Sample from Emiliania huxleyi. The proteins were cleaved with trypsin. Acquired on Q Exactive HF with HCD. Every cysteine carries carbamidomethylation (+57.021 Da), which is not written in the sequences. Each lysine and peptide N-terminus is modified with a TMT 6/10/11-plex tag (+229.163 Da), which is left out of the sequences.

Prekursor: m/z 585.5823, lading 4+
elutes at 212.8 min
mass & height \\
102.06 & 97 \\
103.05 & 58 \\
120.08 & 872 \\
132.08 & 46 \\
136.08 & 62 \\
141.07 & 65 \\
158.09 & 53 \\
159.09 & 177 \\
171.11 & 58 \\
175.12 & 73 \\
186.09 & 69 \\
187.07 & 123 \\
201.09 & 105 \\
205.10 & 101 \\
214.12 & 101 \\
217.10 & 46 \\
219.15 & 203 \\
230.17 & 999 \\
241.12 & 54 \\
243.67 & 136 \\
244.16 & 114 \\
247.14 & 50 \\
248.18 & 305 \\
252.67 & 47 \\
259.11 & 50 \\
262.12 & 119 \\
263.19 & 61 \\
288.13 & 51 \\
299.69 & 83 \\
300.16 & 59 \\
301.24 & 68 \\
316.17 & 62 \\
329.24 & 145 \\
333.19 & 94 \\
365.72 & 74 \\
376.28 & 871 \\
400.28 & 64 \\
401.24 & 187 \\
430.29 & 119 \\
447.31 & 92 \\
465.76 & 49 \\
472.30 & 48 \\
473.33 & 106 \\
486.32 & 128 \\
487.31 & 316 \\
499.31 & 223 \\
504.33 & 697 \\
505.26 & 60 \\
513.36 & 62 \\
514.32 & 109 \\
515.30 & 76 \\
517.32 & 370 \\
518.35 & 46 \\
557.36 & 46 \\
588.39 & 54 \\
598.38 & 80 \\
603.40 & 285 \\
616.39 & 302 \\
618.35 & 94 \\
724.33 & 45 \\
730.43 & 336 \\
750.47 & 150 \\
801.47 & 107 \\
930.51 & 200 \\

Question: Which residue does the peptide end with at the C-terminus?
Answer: Lysine, K.

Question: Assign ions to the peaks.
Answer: 376.28 y1 +K | 504.33 y2 +Q | 252.67 y2++ | 603.40 y3 +V | 750.47 y4 +F | 329.24 b1 +V | 430.29 b2 +T | 517.32 b3 +S | 616.39 b4 +V | 730.43 b5 +N | 801.47 b6 +A | 930.51 b7 +E | 486.32 y2-H2O | 487.31 y2-NH3 | 244.16 y2-NH3++ | 499.31 b3-H2O | 598.38 b4-H2O | 301.24 a1 | 588.39 a4 | 158.09 int(NA-CO) | 171.11 int(LG) | 186.09 int(NA) | 187.07 int(GE) | 201.09 int(AE) | 205.10 int(FG) | 214.12 int(VN) | 219.15 int(VF-CO) | 247.14 int(VF) | 262.12 int(FGG) | 300.16 int(ELG) | 102.06 imm E | 120.08 imm F | 230.17 tag ion

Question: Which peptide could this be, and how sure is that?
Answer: VTSVNAELGEFGGVFVQK (confidence 99%)

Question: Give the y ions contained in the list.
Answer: y1, y2, y3 and y4.

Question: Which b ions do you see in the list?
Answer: b1, b2, b3, b4, b5, b6 and b7.

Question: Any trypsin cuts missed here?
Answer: The peptide contains none.

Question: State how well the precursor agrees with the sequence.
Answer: Since the calculated m/z is 585.5807, the error works out to +2.7 ppm.